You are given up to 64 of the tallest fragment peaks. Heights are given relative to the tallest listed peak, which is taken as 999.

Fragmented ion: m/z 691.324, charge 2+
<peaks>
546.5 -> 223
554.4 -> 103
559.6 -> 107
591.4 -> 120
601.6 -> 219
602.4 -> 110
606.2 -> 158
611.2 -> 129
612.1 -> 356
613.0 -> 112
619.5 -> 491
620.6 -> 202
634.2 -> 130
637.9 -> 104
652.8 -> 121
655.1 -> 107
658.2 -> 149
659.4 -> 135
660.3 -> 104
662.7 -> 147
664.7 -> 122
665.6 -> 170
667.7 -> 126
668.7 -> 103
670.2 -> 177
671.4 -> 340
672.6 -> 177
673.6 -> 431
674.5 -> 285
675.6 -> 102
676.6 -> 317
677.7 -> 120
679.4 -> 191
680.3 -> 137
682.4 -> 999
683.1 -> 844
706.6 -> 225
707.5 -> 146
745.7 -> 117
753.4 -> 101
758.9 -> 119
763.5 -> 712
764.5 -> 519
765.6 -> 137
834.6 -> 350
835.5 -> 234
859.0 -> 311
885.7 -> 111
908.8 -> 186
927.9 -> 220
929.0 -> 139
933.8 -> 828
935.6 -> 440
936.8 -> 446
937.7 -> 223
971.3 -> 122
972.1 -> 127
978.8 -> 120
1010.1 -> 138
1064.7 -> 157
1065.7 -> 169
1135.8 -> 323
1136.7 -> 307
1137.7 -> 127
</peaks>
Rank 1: VFAETAGSWEER
Confidence in the match: 99%
Alternatives: none
PTMs: none
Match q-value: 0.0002
Precursor neutral mass: 1380.633 Da
Explained peaks: 619.5 -> y4+ or b6+, 676.6 -> b7+, 677.7 -> b7+ 13C, 682.4 -> precursor-H2O++, 706.6 -> y5+, 763.5 -> y6+, 834.6 -> y7+, 835.5 -> y7+ 13C, 935.6 -> y8+, 1064.7 -> y9+, 1135.8 -> y10+

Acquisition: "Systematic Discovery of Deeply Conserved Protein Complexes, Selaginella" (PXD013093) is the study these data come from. The sample derives from Selaginella moellendorffii. Sample conditions: run type: fraction series; material: green tissue; extract: native protein extract, size exclusion chromatography; fraction: SEC fraction 05. Cleaved with trypsin. Instrument: Orbitrap Fusion Lumos. The fragment scans are low resolution (about ±0.5 m/z).